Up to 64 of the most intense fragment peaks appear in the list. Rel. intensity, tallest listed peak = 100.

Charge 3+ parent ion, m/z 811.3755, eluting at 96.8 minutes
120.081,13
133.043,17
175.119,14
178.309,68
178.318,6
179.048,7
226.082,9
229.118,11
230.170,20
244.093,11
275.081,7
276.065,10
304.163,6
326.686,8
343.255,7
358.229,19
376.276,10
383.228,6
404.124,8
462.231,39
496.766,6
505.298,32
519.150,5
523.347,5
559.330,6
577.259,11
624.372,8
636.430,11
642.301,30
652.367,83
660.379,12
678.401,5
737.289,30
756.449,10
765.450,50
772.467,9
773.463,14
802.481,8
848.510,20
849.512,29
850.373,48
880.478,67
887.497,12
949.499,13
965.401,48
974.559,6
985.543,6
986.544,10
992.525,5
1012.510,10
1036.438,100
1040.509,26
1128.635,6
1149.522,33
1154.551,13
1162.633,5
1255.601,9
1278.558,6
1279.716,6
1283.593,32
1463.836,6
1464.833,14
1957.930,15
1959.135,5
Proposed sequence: [TMT6plex]-QFFLDC[Carbamidomethyl]NEIADLC[Carbamidomethyl]DSAER 99%
PTMs: a TMT 6/10/11-plex tag on the N-terminus, carbamidomethylation on C6 and carbamidomethylation on C13 | Chemical formula: C100[13C]4H159N26[15N]O36S2 | Measured neutral mass: 2431.105 Da
Annotated peaks: {"imm F": 120.081, "imm C(cam)": 133.043, "y1": 175.119, "internal NE-H2O": 226.082, "internal LD": 229.118, "cleaved tag": 230.170, "internal NE": 244.093, "internal C[Carbamidomethyl]N": 275.081, "internal DC[Carbamidomethyl]": 276.065, "y2": 304.163, "b1": 358.229, "internal C[Carbamidomethyl]NE": 404.124, "y4": 462.231, "b2": 505.298, "internal DC[Carbamidomethyl]NE": 519.150, "y5": 577.259, "a3": 624.372, "b3": 652.367, "y6": 737.289, "b4": 765.450, "y7": 850.373, "b5": 880.478, "y8": 965.401, "a6": 1012.510, "y9": 1036.438, "b6": 1040.509, "y10": 1149.522, "b7": 1154.551, "a8": 1255.601, "y11": 1278.558, "b8": 1283.593}

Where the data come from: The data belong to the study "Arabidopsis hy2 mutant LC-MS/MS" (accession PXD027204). Organism: Arabidopsis thaliana. Sample details: strain: Col-4; material: seedlings; genotype: wild type; medium: half-strength Murashige and Skoog, 1% sucrose, agar; fraction: 5. Cleavage enzyme: trypsin. Which instrument and fragmentation? Orbitrap Fusion Lumos and HCD.